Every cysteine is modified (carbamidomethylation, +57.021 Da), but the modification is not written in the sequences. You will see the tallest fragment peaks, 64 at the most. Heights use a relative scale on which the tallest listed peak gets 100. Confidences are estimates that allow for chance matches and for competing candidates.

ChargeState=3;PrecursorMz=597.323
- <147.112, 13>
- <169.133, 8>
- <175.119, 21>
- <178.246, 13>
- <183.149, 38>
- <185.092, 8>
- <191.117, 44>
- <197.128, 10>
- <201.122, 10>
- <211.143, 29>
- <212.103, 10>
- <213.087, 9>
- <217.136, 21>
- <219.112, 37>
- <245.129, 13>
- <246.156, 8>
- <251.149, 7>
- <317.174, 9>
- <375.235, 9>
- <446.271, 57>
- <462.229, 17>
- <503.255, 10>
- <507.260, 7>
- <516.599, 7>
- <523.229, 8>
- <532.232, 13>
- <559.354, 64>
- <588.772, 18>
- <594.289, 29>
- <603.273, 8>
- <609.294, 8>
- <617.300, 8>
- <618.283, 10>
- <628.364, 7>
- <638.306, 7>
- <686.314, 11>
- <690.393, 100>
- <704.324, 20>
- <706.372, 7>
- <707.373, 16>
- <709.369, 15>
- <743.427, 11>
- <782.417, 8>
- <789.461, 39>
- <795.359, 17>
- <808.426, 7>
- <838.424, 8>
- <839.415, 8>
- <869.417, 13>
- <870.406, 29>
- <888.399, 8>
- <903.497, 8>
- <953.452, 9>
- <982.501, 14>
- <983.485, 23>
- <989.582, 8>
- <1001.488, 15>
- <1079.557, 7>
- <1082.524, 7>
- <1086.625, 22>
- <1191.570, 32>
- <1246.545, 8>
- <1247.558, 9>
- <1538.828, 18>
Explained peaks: 175.119 [y1 +R], 375.235 [y3 +LS], 446.271 [y4 +A], 559.354 [y5 +L], 690.393 [y6 +M], 789.461 [y7 +V], 989.582 [y9 +SL], 1086.625 [y10 +P], 245.129 [b2 +IM], 603.273 [b5 +QTE], 704.324 [b6 +T], 888.399 [b8 +PS], 1001.488 [b9 +L], 686.314 [b6-H2O], 870.406 [b8-H2O], 983.485 [b9-H2O], 217.136 [a2], 185.092 [internal-PS], 201.122 [internal-SL]
Possible sequences: {"IMQTETPSLVMLALSR": "99%"}
Mods: none
Intensity explained: 44%
Bonds covered: 11 of 15
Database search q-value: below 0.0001
Protein: Armadillo repeat-containing protein 6 (g.28101, A0A1B6GV47)
Residues: 320-335
Measured neutral mass: 1788.947 Da
Order not fixed by the main ion series: I1-M2, Q3-E5, L14-S15

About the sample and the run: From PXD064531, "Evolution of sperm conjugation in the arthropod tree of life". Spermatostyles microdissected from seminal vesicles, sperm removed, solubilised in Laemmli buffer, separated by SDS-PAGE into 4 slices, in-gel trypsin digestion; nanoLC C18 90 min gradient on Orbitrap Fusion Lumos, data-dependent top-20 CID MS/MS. Proteolytic enzyme: trypsin. Tandem mass spectra were obtained on Orbitrap Fusion Lumos.